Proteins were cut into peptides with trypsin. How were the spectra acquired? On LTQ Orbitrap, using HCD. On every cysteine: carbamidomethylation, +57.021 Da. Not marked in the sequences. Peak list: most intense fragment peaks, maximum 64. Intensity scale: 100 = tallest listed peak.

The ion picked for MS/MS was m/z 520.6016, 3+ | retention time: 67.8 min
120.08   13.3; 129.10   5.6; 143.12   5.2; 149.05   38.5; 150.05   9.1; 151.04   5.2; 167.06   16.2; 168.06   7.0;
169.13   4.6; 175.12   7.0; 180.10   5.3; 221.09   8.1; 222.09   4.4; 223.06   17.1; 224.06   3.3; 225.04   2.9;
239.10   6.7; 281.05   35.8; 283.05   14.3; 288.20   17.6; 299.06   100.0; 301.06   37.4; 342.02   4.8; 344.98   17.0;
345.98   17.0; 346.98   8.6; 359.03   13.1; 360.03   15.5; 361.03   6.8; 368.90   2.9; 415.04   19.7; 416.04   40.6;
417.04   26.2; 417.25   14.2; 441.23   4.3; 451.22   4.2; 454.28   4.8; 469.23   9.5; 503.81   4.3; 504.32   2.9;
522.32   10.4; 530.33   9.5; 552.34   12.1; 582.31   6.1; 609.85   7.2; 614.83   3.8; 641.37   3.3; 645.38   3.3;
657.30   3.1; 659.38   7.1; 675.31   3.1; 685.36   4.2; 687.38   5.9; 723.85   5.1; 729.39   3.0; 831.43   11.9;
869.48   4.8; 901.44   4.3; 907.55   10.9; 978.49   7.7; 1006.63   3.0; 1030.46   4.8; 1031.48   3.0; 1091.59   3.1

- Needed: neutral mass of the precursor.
  First m/z − 1.00728, then × 3: 1558.783 Da.

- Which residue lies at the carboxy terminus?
  R, arginine.

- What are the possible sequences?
    LM[Oxidation]AHLFGDELEIR 0.99

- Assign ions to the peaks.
  y1 (175.12); y2 (288.20); y3 (417.25); y4 (530.33); y5 (659.38); y7 (831.43); y8 (978.49); y9 (1091.59); y10^2+ (614.83); y12^2+ (723.85); b4 (469.23); b5 (582.31); b6 (729.39); b8 (901.44); b8^2+ (451.22); b9 (1030.46); y5-18 (641.37); a4 (441.23); imm. F (120.08)

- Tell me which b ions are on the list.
  b4, b5, b6, b8 and b9.

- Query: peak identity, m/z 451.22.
  The peak at m/z 451.22 is the ion b8^2+, which here means the first 8 residues (LMAHLFGD), charge 2+.

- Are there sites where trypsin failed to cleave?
  Zero.